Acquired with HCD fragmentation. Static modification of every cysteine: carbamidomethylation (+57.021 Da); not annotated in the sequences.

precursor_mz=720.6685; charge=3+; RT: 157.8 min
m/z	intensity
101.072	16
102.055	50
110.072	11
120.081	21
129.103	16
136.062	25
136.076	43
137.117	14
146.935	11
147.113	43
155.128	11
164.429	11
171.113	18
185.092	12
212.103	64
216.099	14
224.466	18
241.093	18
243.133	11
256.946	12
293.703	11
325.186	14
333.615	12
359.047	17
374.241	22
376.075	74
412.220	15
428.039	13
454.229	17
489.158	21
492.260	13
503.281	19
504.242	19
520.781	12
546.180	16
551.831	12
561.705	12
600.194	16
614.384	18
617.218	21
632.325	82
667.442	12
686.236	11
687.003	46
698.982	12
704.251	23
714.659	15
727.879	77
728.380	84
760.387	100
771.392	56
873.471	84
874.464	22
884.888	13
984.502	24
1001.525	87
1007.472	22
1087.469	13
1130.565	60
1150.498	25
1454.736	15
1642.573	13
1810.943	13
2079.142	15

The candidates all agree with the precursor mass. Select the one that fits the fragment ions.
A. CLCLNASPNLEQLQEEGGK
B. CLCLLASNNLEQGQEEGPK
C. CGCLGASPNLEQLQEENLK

CGCLGASPNLEQLQEENLK (C).

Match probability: 90%
Peak identities:
y6: 760.387
y8: 1001.525
y12^2 13C: 728.380
y7: 873.471
y5: 632.325
y12^2: 727.879
internal-PN: 212.103
y9: 1130.565
y13^2: 771.392
Imm-E: 102.055
y1: 147.113
y8-NH3: 984.502
y3: 374.241
y4: 503.281
internal-LG: 171.113
internal-PNLE: 454.229
y1-H2O: 129.103
Imm-Q: 101.072
y12: 1454.736
precursor-H2O^3: 714.659
internal-SPNL: 412.220
internal-PNL: 325.186
internal-GAS: 216.099
y8-H2O^2: 492.260
internal-SP: 185.092
internal-LE: 243.133